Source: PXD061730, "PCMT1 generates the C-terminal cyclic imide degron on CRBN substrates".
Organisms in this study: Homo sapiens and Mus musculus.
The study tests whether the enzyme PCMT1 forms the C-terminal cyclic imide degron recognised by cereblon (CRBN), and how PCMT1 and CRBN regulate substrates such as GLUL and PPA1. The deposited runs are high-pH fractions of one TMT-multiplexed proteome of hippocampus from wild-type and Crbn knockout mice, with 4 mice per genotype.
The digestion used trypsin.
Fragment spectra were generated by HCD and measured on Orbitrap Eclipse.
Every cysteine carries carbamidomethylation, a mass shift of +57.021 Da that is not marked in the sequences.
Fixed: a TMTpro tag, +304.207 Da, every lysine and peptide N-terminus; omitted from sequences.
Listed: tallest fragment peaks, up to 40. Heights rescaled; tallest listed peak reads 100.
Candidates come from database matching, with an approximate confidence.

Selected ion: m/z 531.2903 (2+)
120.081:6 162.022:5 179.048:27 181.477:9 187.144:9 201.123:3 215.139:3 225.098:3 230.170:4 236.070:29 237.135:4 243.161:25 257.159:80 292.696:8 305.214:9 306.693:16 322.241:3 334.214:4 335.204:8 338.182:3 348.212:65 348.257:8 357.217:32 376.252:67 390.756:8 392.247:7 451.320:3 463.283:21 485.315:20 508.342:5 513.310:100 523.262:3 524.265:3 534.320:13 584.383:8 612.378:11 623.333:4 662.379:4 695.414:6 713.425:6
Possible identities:
* AHVTLGC	confident
Molecular formula: C39[13C]7H77N11[15N]2O13S
Precursor mass error: +0.0 ppm
Share of listed intensity explained: 63%
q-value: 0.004
Protein match: 2',3'-cyclic-nucleotide 3'-phosphodiesterase (Cnp, P16330)
Taxon: Mus musculus
Specificity: one end was not made by the enzyme
Peak assignments: b2 = 513.310; b1 = 376.252; b4-H2O 2+ = 348.212; b4 2+ = 357.217; y2 = 236.070; y1 = 179.048; a2 = 485.315; b3 = 612.378; TL-CO internal = 187.144; whole tag = 305.214; a1 = 348.257; a3 = 584.383; b4 = 713.425; b4-H2O = 695.414; HV internal = 237.135; TL internal = 215.139; VT internal = 201.123; HVT internal = 338.182